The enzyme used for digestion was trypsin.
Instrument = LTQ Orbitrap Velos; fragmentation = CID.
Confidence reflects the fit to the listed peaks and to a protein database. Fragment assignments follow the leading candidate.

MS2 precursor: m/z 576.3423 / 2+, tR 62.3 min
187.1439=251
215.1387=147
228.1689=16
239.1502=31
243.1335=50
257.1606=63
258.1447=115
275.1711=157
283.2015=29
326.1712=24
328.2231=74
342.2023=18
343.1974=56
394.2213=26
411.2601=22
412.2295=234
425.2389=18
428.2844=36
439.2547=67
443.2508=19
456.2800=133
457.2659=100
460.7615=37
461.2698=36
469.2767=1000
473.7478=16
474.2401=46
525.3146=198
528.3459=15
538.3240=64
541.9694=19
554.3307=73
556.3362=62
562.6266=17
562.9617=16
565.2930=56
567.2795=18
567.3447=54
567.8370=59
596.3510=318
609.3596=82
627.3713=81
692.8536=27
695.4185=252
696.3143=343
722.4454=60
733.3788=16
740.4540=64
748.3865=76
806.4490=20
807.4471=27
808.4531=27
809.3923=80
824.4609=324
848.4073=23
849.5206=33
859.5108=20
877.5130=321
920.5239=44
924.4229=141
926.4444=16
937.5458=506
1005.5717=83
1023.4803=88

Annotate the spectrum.
275.17 is y2 +QK | 412.23 is y3 +H | 525.31 is y4 +L | 596.35 is y5 +A | 695.42 is y6 +V | 824.46 is y7 +E | 937.55 is y8 +I | 469.28 is y8++ | 215.14 is b2 +TI | 328.22 is b3 +I | 457.27 is b4 +E | 556.34 is b5 +V | 627.37 is b6 +A | 740.45 is b7 +L | 877.51 is b8 +H | 1005.57 is b9 +Q | 257.16 is y2-H2O | 258.14 is y2-NH3 | 394.22 is y3-H2O | 806.45 is y7-H2O | 920.52 is y8-NH3 | 460.76 is y8-NH3++ | 538.32 is b5-H2O | 609.36 is b6-H2O | 722.45 is b7-H2O | 859.51 is b8-H2O | 187.14 is a2 | 849.52 is a8 | 243.13 is int(IE) | 342.20 is int(IEV)

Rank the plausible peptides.
1. TIIEVALHQK [secure]

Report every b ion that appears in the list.
b2, b3, b4, b5, b6, b7, b8 and b9.

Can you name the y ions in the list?
y2, y3, y4, y5, y6, y7 and y8.

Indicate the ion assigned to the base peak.
The signal at m/z 469.2767 is annotated y8++: the last 8 residues (IEVALHQK), charge 2+.

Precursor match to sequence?
That is an error of -0.8 ppm, since the calculated m/z is 576.3428.